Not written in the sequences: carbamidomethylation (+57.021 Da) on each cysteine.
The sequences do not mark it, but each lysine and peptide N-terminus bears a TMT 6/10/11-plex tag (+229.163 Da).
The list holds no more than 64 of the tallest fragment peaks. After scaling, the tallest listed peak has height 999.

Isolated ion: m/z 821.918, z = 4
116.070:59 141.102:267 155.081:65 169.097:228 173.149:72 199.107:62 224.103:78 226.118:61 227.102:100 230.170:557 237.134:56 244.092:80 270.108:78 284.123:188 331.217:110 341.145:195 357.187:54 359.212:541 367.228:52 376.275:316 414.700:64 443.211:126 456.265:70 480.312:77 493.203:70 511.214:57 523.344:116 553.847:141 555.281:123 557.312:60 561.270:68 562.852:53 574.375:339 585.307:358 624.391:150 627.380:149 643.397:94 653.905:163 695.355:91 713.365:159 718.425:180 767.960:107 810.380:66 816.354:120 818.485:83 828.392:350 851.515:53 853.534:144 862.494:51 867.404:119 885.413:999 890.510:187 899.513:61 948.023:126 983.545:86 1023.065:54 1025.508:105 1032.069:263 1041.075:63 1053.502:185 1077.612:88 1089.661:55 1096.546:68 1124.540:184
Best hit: EPEQDGPAAPADGSTVESLPRPLS(+79.97)PTK (confidence 0.98)
Theoretical neutral mass: 3283.6379 Da
Bonds covered: 10 of 26
From protein: Apoptosis-stimulating of p53 protein 1 (PPP1R13B, Q96KQ4)
Protein positions: 648-674
Fragment annotation:
116.070 59 ?
141.102 267 internal-PA-CO
155.081 65 internal-GP
169.097 228 internal-PA
173.149 72 ?
199.107 62 internal-PT
224.103 78 ?
226.118 61 internal-GPA
227.102 100 internal-PE
230.170 557 tag ion
237.134 56 ?
244.092 80 internal-QD
270.108 78 internal-DGP
284.123 188 internal-PAD
331.217 110 a1
341.145 195 internal-DGPA
357.187 54 ?
359.212 541 b1
367.228 52 ?
376.275 316 y1
414.700 64 ?
443.211 126 ?
456.265 70 b2
480.312 77 ?
493.203 70 ?
511.214 57 ?
523.344 116 ?
553.847 141 y8-H3PO4²⁺
555.281 123 ?
557.312 60 a3
561.270 68 ?
562.852 53 ?
574.375 339 y3
585.307 358 b3
624.391 150 ?
627.380 149 ?
643.397 94 y4-H3PO4
653.905 163 y10-H3PO4²⁺
695.355 91 b4-H2O
713.365 159 b4
718.425 180 y11-H3PO4²⁺
767.960 107 y12-H3PO4²⁺
810.380 66 b5-H2O
816.354 120 ?
818.485 83 y13-H3PO4²⁺
828.392 350 b5
851.515 53 ?
853.534 144 y6-H3PO4
862.494 51 ?
867.404 119 b6-H2O
885.413 999 b6
890.510 187 y15-H3PO4²⁺
899.513 61 ?
948.023 126 y16-H3PO4²⁺
983.545 86 y17-H3PO4²⁺
1023.065 54 ?
1025.508 105 a8
1032.069 263 y18-H3PO4²⁺
1041.075 63 ?
1053.502 185 b8
1077.612 88 ?
1089.661 55 ?
1096.546 68 a9
1124.540 184 b9

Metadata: The sample was obtained from Homo sapiens. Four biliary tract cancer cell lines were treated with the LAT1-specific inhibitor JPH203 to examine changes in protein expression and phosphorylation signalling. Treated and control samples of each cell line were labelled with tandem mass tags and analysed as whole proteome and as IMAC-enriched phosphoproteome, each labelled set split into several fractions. Recorded for this sample: strain: HuCCT1; material: biliary tract cancer cells; extract: IMAC phosphopeptide enrichment. The protease here was trypsin. The measurements were made on Q Exactive.